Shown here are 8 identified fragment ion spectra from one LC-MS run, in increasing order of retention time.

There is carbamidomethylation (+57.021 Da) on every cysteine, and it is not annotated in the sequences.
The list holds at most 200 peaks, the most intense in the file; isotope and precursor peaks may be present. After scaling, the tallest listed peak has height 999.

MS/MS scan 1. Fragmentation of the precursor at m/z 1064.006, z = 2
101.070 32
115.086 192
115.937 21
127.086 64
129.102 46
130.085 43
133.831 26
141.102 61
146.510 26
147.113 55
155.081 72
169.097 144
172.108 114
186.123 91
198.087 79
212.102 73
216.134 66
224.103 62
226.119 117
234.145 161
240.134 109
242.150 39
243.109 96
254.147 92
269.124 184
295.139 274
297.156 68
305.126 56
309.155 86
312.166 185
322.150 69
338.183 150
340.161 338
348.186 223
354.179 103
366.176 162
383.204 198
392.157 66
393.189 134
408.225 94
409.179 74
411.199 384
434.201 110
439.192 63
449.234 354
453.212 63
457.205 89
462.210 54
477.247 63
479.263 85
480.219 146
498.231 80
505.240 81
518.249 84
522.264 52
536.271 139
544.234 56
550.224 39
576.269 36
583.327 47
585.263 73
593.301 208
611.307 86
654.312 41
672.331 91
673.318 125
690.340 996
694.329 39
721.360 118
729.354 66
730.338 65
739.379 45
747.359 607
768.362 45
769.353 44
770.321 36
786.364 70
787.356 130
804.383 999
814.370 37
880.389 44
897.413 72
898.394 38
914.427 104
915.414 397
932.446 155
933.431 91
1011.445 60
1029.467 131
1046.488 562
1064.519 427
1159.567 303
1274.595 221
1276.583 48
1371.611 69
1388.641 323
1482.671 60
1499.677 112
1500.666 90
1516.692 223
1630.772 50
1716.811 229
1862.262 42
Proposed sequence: GGGPAASLQNDLNQGGPGSTNSK
Confidence: very strong
PTMs: none
Order not shown by the fragments: G1-P4, P17-G18
Identified fragments: imm Q at 101.070 | internal-GP-CO at 127.086 | y1-H2O at 129.102 | y1-NH3 at 130.085 | internal-PA-CO at 141.102 | y1 at 147.113 | internal-GP at 155.081 | internal-PA at 169.097 | internal-GGP at 212.102 | y2-H2O at 216.134 | internal-GPA at 226.119 | y2 at 234.145 | internal-PAA at 240.134 | internal-LQ at 242.150 | internal-QN at 243.109 | b4 at 269.124 | internal-GPAA at 297.156 | a5 at 312.166 | b5-H2O at 322.150 | b5 at 340.161 | y3 at 348.186 | a6 at 383.204 | b6-H2O at 393.189 | b6 at 411.199 | y4 at 449.234 | internal-NDLN at 457.205 | b7-H2O at 480.219 | b7 at 498.231 | y5-H2O at 518.249 | y5 at 536.271 | internal-PGSTNS at 544.234 | b8-H2O at 593.301 | b8 at 611.307 | y7-H2O at 672.331 | y7-NH3 at 673.318 | y7 at 690.340 | b9-H2O at 721.360 | y8-H2O at 729.354 | y8-NH3 at 730.338 | b9 at 739.379 | y8 at 747.359 | y9-H2O at 786.364 | y9-NH3 at 787.356 | y9 at 804.383 | y10-H2O at 914.427 | y10-NH3 at 915.414 | y10 at 932.446 | y11-NH3 at 1029.467 | y11 at 1046.488 | y12 at 1159.567 | y13 at 1274.595 | y14-NH3 at 1371.611 | y14 at 1388.641 | y15-NH3 at 1499.677 | y15 at 1516.692 | y17 at 1716.811

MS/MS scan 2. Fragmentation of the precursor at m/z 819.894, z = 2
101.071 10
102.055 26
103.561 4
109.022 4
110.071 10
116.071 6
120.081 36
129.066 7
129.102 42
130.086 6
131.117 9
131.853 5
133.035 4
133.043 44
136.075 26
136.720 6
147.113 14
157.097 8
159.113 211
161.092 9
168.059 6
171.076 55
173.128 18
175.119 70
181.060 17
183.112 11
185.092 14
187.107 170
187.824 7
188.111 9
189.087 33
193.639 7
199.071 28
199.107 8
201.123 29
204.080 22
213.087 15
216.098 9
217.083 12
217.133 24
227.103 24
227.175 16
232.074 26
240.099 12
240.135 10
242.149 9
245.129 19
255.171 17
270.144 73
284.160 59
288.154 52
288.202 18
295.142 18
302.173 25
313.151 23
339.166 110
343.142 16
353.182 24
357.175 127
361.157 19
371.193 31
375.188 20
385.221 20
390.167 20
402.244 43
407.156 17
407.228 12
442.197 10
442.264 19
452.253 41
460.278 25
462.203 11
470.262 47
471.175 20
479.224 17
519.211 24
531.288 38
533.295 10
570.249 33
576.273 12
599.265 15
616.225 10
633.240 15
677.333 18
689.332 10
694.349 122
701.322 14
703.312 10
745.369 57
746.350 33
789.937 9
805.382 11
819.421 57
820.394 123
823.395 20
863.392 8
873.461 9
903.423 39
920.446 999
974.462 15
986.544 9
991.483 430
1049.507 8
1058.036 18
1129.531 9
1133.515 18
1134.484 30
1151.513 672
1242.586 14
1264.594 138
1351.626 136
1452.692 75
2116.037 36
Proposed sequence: SVTSLCAPEYENIR
Confidence: very strong
PTMs: only the fixed ones
Order not shown by the fragments: S1-V2
Identified fragments: imm E at 102.055 | imm C(cam) at 133.043 | imm Y at 136.075 | a2 at 159.113 | internal-TS-CO at 161.092 | internal-TS-H2O at 171.076 | internal-VT-CO at 173.128 | y1 at 175.119 | internal-VT-H2O at 183.112 | b2 at 187.107 | b2 M+1 at 188.111 | internal-TS at 189.087 | internal-PE-CO at 199.107 | internal-VT at 201.123 | internal-CA-CO at 204.080 | internal-PE at 227.103 | internal-CA at 232.074 | b3-H2O at 270.144 | internal-TSL-H2O at 284.160 | b3 at 288.154 | y2 at 288.202 | internal-TSL at 302.173 | b4-H2O at 357.175 | b4 at 375.188 | y3-NH3 at 385.221 | internal-PEY at 390.167 | y3 at 402.244 | internal-YEN at 407.156 | internal-TSLC at 462.203 | b5-H2O at 470.262 | internal-PEYE at 519.211 | y4 at 531.288 | y5-NH3 at 677.333 | y5 at 694.349 | b7-H2O at 701.322 | y6-H2O at 805.382 | y6 at 823.395 | y7-NH3 at 903.423 | y7 at 920.446 | y8-NH3 at 974.462 | y8 at 991.483 | y9-H2O at 1133.515 | y9-NH3 at 1134.484 | y9 at 1151.513 | y10 at 1264.594 | y11 at 1351.626 | y12 at 1452.692

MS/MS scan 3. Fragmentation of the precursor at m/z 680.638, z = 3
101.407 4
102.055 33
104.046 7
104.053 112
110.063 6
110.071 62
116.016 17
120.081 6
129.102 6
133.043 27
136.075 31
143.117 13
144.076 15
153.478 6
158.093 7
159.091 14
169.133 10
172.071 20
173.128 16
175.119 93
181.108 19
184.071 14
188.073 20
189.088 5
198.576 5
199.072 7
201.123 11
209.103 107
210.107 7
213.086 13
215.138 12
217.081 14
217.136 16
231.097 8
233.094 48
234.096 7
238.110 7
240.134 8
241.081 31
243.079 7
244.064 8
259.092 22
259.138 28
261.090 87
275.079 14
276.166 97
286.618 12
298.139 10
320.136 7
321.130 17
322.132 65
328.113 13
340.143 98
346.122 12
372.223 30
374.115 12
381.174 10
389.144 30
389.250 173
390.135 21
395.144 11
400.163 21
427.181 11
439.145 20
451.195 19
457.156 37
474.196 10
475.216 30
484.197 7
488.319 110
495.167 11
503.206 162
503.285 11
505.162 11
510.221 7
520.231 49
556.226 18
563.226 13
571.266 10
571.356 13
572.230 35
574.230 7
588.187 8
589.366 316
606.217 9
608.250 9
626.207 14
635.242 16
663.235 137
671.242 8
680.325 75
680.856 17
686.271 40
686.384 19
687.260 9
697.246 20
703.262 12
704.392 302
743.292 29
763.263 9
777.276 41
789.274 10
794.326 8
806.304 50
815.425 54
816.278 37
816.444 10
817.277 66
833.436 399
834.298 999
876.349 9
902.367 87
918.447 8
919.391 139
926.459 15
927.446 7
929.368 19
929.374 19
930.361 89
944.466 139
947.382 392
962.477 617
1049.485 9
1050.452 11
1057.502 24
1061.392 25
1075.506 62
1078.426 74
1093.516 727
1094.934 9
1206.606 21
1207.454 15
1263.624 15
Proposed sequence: HAMYCNGLMEEDTVLTR
Confidence: very strong
PTMs: only the fixed ones
Order not shown by the fragments: H1-A2
Identified fragments: imm E at 102.055 | imm M at 104.053 | imm H at 110.071 | imm C(cam) at 133.043 | imm Y at 136.075 | internal-NG-CO at 144.076 | y1-NH3 at 158.093 | internal-NG at 172.071 | internal-TV-CO at 173.128 | y1 at 175.119 | a2 at 181.108 | internal-DT-CO at 189.088 | internal-DT-H2O at 199.072 | internal-TV at 201.123 | b2 at 209.103 | b2 M+1 at 210.107 | internal-LT at 215.138 | internal-DT at 217.081 | internal-EE-CO at 231.097 | internal-ME-CO at 233.094 | internal-ME-CO M+1 at 234.096 | internal-EE-H2O at 241.081 | internal-ME-H2O at 243.079 | internal-EE at 259.092 | y2-NH3 at 259.138 | internal-ME at 261.090 | internal-CN at 275.079 | y2 at 276.166 | b3-H2O at 322.132 | internal-EDT-H2O at 328.113 | b3 at 340.143 | internal-EDT at 346.122 | y3-NH3 at 372.223 | b6^2+ at 389.144 | y3 at 389.250 | internal-MEE at 390.135 | b8^2+ at 474.196 | y4 at 488.319 | internal-YCNG at 495.167 | b4 at 503.206 | internal-MEED at 505.162 | y5-H2O at 571.356 | y5 at 589.366 | a5 at 635.242 | b5 at 663.235 | y6-H2O at 686.384 | y6 at 704.392 | b6 at 777.276 | a7 at 806.304 | y7-H2O at 815.425 | b7-NH3 at 817.277 | y7 at 833.436 | b7 at 834.298 | a8 at 919.391 | b8-H2O at 929.374 | b8-NH3 at 930.361 | y8-H2O at 944.466 | b8 at 947.382 | y8 at 962.477 | b9-NH3 at 1061.392 | y9-H2O at 1075.506 | b9 at 1078.426 | y9 at 1093.516 | y10 at 1206.606 | y11 at 1263.624

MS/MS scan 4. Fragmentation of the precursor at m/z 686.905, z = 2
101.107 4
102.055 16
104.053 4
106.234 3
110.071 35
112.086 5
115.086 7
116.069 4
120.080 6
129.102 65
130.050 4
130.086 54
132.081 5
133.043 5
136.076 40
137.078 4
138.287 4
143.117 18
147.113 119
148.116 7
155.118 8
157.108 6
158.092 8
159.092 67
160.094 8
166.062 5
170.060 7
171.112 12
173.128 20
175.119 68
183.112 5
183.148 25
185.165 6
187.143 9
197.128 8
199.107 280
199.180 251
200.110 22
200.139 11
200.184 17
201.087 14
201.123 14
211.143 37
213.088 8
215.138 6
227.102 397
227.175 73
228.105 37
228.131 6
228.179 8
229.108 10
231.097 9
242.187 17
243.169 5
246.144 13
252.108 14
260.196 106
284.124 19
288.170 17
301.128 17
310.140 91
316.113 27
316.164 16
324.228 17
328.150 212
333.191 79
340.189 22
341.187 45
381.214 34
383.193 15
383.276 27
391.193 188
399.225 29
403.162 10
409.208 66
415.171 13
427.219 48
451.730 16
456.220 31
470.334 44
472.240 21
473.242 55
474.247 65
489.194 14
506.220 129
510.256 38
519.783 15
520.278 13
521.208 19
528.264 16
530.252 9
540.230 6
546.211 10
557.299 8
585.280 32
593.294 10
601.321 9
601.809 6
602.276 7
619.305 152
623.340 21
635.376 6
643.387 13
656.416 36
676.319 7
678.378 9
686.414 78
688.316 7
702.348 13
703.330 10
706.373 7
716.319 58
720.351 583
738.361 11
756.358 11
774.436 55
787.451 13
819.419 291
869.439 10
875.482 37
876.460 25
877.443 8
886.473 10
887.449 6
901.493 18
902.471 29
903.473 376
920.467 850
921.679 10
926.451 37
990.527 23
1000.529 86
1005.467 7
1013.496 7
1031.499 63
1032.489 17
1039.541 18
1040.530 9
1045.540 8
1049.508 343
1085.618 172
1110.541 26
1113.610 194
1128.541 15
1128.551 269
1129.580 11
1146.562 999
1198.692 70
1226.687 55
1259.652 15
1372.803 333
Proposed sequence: LIRPYMEPILK
Confidence: very strong
PTMs: none
Order not shown by the fragments: P4-Y5
Identified fragments: imm K at 101.107 | imm E at 102.055 | imm M at 104.053 | imm R-NH3 at 112.086 | y1-H2O at 129.102 | y1-NH3 at 130.086 | imm Y at 136.076 | imm Y M+1 at 137.078 | y1 at 147.113 | y1 M+1 at 148.116 | a2 at 199.180 | a2 M+1 at 200.184 | b2 at 227.175 | b2 M+1 at 228.179 | y2-H2O at 242.187 | y2-NH3 at 243.169 | y2 at 260.196 | b3 at 383.276 | y4 at 470.334 | b5 at 643.387 | b6 at 774.436 | a7 at 875.482 | y7-NH3 at 876.460 | b7 at 903.473 | y8 at 990.527 | b8 at 1000.529 | a9 at 1085.618 | b9 at 1113.610 | a10 at 1198.692 | b10 at 1226.687 | prec at 1372.803

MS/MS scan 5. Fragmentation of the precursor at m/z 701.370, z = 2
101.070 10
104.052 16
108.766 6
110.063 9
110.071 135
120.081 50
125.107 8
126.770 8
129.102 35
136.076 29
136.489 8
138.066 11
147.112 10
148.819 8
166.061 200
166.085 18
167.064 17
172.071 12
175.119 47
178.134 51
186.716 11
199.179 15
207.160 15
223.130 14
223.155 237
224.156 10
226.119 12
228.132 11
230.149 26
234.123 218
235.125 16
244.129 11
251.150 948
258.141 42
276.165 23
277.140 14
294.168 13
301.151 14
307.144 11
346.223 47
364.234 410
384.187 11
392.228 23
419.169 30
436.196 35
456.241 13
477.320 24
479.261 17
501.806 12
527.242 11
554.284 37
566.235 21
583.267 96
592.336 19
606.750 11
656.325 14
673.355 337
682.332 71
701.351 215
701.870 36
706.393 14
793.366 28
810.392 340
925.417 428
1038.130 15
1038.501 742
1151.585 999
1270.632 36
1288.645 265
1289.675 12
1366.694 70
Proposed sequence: LHLLDQVFCTR
Confidence: very strong
PTMs: only the fixed ones
Order not shown by the fragments: none
Identified fragments: imm Q at 101.070 | imm H at 110.071 | imm F at 120.081 | y1 at 175.119 | a2 at 223.155 | a2 M+1 at 224.156 | internal-QV at 228.132 | b2 at 251.150 | y2 at 276.165 | b3-H2O at 346.223 | b3 at 364.234 | y3-NH3 at 419.169 | y3 at 436.196 | internal-LDQV at 456.241 | b4 at 477.320 | internal-HLLD at 479.261 | y4-NH3 at 566.235 | y4 at 583.267 | y5 at 682.332 | y6-NH3 at 793.366 | y6 at 810.392 | y7 at 925.417 | y8 at 1038.501 | y9 at 1151.585 | y10-H2O at 1270.632 | y10 at 1288.645

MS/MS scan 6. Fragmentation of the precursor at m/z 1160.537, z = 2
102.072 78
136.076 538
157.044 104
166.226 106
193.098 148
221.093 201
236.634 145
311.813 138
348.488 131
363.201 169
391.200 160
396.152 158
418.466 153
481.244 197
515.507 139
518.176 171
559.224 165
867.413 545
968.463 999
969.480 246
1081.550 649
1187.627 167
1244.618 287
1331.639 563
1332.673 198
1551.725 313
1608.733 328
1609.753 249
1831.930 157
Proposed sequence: YGYGLGTGGYSYITGGGGMVFSR
Confidence: strong
PTMs: none
Order not shown by the fragments: Y1-G2, Y3-T7, G9-Y10, G15-R23
Identified fragments: imm Y at 136.076 | a2 at 193.098 | b2 at 221.093 | internal-GYGL at 391.200 | y9 at 867.413 | y10 at 968.463 | y11 at 1081.550 | y12 at 1244.618 | y13 at 1331.639 | y15 at 1551.725 | y16 at 1608.733

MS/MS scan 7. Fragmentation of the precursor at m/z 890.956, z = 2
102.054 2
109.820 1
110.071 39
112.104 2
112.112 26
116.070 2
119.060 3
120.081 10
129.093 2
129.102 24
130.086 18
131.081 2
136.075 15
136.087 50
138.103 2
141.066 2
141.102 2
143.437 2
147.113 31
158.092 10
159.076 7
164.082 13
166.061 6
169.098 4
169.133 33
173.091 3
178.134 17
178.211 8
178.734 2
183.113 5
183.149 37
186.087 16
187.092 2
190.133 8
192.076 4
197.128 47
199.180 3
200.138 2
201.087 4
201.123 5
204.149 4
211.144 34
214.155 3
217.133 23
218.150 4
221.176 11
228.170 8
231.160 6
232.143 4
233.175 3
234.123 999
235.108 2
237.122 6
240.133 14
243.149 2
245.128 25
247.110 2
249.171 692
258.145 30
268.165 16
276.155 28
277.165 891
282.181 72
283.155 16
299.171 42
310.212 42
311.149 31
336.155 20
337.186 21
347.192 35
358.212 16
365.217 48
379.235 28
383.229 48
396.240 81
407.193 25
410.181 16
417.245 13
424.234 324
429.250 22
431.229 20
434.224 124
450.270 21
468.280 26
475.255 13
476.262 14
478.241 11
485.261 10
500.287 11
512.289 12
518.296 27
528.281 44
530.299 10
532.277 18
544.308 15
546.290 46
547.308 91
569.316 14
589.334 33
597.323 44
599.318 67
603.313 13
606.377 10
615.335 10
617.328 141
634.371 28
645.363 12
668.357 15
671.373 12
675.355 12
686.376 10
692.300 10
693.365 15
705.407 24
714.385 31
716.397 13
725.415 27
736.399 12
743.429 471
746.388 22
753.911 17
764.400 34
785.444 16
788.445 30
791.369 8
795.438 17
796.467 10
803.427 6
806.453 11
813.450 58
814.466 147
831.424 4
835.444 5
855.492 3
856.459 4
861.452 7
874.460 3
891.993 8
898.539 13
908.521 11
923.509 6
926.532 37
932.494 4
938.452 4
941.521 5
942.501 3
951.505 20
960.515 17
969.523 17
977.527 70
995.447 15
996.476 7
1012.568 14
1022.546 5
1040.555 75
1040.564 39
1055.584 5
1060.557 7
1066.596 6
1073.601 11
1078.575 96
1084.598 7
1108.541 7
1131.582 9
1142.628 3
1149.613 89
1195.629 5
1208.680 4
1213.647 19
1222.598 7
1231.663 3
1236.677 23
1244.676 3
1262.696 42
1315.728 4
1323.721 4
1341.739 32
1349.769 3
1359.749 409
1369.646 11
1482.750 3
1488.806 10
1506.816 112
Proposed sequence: NALLFNLGFVCDAQAK
Confidence: strong
PTMs: only the fixed ones
Order not shown by the fragments: N1-A2, L7-F9, A13-Q14
Identified fragments: imm F at 120.081 | y1-H2O at 129.102 | y1-NH3 at 130.086 | y1 at 147.113 | a2 at 158.092 | b2 at 186.087 | b2 M+1 at 187.092 | y2-H2O at 200.138 | y2-NH3 at 201.123 | y2 at 218.150 | b3 at 299.171 | y4 at 417.245 | y5 at 532.277 | y6 at 692.300 | y7 at 791.369 | y10 at 1108.541 | y11 at 1222.598 | y12 at 1369.646 | y13 at 1482.750

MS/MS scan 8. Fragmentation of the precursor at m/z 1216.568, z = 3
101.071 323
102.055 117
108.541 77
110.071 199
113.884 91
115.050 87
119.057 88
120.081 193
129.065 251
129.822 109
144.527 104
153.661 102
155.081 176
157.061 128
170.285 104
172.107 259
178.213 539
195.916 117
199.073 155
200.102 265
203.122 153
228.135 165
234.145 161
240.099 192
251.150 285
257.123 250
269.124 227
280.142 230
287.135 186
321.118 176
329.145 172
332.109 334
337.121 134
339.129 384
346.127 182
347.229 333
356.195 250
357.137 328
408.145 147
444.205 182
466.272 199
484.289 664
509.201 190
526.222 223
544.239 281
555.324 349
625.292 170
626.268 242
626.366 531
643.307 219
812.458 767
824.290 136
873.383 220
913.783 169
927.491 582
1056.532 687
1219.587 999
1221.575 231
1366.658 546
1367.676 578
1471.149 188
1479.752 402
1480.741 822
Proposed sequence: QASSSTVTEDFSEDSEVQQILFYEDSVAAHLSK
Confidence: strong
PTMs: none
Order not shown by the fragments: Q1-A2, S4-I20, S26-V27, S32-K33
Identified fragments: a1 at 101.071 | imm E at 102.055 | imm H at 110.071 | imm F at 120.081 | a2 at 172.107 | b2 at 200.102 | internal-VQ at 228.135 | y2 at 234.145 | internal-HL at 251.150 | internal-QQ at 257.123 | b3-H2O at 269.124 | internal-AAH at 280.142 | b3 at 287.135 | internal-SED at 332.109 | internal-TED at 346.127 | y3 at 347.229 | internal-VQQ at 356.195 | b4-NH3 at 357.137 | y4-H2O at 466.272 | y4 at 484.289 | b6-H2O at 544.239 | y5 at 555.324 | y6 at 626.366 | b7-H2O at 643.307 | y8 at 812.458 | y9 at 927.491 | y10 at 1056.532 | y11 at 1219.587 | y12 at 1366.658 | y13 at 1479.752

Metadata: The proteins were cleaved with trypsin. Acquisition instrument: Orbitrap Fusion Lumos.